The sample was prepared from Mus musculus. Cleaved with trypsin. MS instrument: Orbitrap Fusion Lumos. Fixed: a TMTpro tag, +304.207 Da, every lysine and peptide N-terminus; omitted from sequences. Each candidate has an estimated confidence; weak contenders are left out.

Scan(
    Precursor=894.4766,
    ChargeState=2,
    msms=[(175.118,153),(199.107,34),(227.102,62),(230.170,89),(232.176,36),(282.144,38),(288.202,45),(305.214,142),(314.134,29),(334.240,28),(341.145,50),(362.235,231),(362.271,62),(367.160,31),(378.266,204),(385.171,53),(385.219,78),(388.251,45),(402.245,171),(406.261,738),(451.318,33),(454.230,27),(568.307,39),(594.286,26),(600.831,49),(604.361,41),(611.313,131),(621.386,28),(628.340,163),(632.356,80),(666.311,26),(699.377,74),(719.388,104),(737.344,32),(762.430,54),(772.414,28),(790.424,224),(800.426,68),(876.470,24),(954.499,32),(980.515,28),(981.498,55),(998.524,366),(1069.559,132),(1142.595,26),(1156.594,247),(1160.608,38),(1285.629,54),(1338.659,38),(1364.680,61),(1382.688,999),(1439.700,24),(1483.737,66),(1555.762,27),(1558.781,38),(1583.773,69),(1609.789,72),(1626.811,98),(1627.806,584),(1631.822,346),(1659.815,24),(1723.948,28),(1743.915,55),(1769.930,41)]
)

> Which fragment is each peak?
y1 +R = 175.118; y2 +L = 288.202; y3 +N = 402.245; y5 +PE = 628.340; y6 +A = 699.377; y7 +T = 800.426; y9 +PT = 998.524; y10 +A = 1069.559; y11 +S = 1156.594; y12 +E = 1285.629; y13 +P = 1382.688; b1 +T = 406.261; b3 +PE = 632.356; b4 +S = 719.388; b5 +A = 790.424; b9 = 1160.608; y3-NH3 = 385.219; y5-NH3 = 611.313; y9-H2O = 980.515; y9-NH3 = 981.498; y13-H2O = 1364.680; b5-H2O = 772.414; b9-H2O = 1142.595; a1 = 378.266; a3 = 604.361; a5 = 762.430; int(PT) = 199.107; int(PE) = 227.102; int(PES) = 314.134; int(PEN) = 341.145; int(PESA) = 385.171; int(PENL) = 454.230; whole tag = 305.214

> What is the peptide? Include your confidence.
TPESAPTTAPENLR - very strong

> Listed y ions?
y1, y2, y3, y5, y6, y7, y9, y10, y11, y12 and y13.

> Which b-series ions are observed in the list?
b1, b3, b4, b5 and b9.

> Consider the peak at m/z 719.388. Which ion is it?
m/z 719.388 corresponds to b4, i.e. the first 4 residues (TPES), charge 1+.

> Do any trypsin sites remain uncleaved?
None.